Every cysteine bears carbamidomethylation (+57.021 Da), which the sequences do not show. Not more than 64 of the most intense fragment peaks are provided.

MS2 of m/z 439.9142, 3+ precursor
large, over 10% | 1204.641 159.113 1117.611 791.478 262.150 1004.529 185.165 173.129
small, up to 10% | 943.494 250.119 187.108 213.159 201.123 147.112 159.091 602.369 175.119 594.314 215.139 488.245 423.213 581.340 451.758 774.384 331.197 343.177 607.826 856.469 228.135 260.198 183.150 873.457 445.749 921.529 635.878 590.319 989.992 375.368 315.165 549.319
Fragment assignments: 173.129 (a2); 175.119 (y1); 201.123 (b2); 228.135 (IN internal); 262.150 (y2); 315.165 (SIN internal); 445.749 (y7++); 488.245 (y4); 594.314 (y10-NH3++); 774.384 (y6-NH3); 873.457 (y7-NH3); 1004.529 (y8); 1117.611 (y9); 1204.641 (y10)
Suggested sequence: ISINVFRPESR
P(correct): 99%
Mods: none | Precursor error: +0.5 ppm

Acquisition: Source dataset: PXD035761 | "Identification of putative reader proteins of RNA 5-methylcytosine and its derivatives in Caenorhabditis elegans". The biological material was derived from Caenorhabditis elegans. Conditions of this sample: material: whole worm lysate, RNA bait pulldown; time: gravid adult; medium: NGM plates with E. coli HB101. Proteolysis was carried out with trypsin. Spectrometer: Q Exactive. Note that fragments of known charge are reported as if singly charged.